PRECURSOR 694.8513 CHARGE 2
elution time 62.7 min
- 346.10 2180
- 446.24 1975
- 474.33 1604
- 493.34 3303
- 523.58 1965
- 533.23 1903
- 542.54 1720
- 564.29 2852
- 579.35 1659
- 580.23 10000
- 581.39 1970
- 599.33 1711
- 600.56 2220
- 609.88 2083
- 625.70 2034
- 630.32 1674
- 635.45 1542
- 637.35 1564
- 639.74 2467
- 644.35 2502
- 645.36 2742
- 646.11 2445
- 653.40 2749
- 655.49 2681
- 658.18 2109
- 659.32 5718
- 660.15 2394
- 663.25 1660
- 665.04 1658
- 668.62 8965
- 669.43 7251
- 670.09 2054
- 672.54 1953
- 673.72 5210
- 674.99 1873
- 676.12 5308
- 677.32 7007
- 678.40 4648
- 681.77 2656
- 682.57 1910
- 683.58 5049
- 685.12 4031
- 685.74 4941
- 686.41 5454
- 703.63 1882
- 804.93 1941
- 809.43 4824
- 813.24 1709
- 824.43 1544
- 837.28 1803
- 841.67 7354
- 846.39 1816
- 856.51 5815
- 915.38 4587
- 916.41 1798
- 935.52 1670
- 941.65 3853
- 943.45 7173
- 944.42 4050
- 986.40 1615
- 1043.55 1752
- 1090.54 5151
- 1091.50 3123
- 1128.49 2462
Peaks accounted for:
mz,ion
346.10,y4+
446.24,b5+
493.34,y5+
533.23,b6+
580.23,y6+
581.39,y6+ isotope
609.88,y12++
645.36,y13++
685.74,p-H2O++
809.43,b8+
856.51,y8+
943.45,y9+
944.42,y9+ isotope
1043.55,b10+
1090.54,y10+
1091.50,y10+ isotope
Likeliest peptide: VAGAFSYISFGGGR
Confidence: very high
PTMs: none | Precursor error: -0.3 ppm | Matched intensity: 30% | Backbone bonds with an ion: 8 of 13

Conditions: Cleaved with trypsin. The experiment used CID for fragmentation. The fragment scans are low resolution (about ±0.5 m/z).